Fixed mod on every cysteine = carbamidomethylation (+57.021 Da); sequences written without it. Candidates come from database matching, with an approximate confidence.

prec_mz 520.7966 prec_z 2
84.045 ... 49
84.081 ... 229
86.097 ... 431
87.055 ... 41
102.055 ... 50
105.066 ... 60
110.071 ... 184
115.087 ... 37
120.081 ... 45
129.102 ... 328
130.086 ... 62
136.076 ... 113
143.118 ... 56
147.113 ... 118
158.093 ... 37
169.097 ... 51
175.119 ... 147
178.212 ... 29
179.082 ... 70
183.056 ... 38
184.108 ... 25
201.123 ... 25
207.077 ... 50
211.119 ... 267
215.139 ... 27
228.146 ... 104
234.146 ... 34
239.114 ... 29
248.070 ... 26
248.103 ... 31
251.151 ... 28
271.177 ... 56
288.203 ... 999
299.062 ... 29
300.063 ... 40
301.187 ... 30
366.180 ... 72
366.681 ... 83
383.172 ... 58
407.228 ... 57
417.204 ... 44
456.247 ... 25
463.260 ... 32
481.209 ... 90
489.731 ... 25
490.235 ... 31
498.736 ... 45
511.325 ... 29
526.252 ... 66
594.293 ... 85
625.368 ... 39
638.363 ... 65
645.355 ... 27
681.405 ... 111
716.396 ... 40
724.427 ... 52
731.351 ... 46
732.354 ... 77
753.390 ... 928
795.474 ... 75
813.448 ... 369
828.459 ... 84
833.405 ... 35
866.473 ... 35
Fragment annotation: -
First choice: unknown

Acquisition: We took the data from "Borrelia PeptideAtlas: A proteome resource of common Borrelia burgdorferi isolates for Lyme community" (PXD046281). Source species: Borreliella burgdorferi. Conditions of this sample: run type: fraction series; strain: B31-5A4; extract: total proteome, high pH reversed-phase fractionation; fraction: fraction 1.